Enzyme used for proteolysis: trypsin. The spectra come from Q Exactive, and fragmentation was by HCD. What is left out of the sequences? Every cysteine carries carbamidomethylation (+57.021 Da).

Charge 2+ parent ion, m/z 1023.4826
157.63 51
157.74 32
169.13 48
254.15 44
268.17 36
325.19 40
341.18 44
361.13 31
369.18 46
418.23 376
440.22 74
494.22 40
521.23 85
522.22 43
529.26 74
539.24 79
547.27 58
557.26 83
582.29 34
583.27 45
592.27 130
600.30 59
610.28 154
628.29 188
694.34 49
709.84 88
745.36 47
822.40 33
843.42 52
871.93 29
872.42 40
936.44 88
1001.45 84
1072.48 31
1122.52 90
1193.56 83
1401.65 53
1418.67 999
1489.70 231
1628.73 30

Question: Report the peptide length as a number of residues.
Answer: A total of 19 residues.

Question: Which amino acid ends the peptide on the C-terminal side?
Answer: The residue is lysine (K).

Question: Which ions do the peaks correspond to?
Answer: 418.23 [y4] | 547.27 [y5] | 694.34 [y6] | 822.40 [y7] | 936.44 [y8] | 1122.52 [y9] | 1193.56 [y10] | 1418.67 [y12] | 709.84 [y12++] | 1489.70 [y13] | 745.36 [y13++] | 843.42 [y15++] | 871.93 [y16++] | 361.13 [b4] | 557.26 [b6] | 628.29 [b7] | 1628.73 [b15] | 529.26 [y5-H2O] | 1401.65 [y12-NH3] | 539.24 [b6-H2O] | 610.28 [b7-H2O] | 600.30 [a7] | 254.15 [GPV internal] | 268.17 [PVA internal] | 325.19 [GPVA internal] | 369.18 [DGPV internal]

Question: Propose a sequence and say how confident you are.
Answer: STDGPVAPQAWNQFEPSSK - 99%

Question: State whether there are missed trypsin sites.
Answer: None were missed.

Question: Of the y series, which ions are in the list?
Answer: y4, y5, y6, y7, y8, y9, y10, y12, y13, y15 and y16.